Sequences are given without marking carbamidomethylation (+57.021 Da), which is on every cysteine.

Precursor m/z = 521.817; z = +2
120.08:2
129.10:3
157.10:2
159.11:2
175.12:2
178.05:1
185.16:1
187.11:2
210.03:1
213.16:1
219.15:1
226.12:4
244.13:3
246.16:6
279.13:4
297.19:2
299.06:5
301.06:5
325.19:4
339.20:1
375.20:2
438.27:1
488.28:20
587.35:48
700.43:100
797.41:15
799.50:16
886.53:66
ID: GVSVLVLEAR
Estimated confidence: confident
Close rivals: none in contention
Chemical formula: C46H83N13O14
Calculated monoisotopic mass: 1041.6182 Da
Intensity explained: 88%
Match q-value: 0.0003
Precursor neutral mass: 1041.619 Da
Specificity: one end was not made by the enzyme
Order not shown by the fragments: G1-V2
Ions assigned: 129.10 is a(2), 157.10 is b(2), 159.11 is internal-VS-CO, 175.12 is y(1), 185.16 is internal-VL-CO, 187.11 is internal-VS, 213.16 is internal-VL, 226.12 is b(3)-H2O, 244.13 is b(3), 246.16 is y(2), 325.19 is b(4)-H2O, 375.20 is y(3), 438.27 is b(5)-H2O, 488.28 is y(4), 587.35 is y(5), 700.43 is y(6), 799.50 is y(7), 886.53 is y(8)

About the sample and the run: In terms of species, the sample is from Homo sapiens. The sample: clinical group: ovarian cancer metastasis; extract: ECM enrichment, urea solubilization, trypsin digest. Protease: trypsin. Measured on Q Exactive.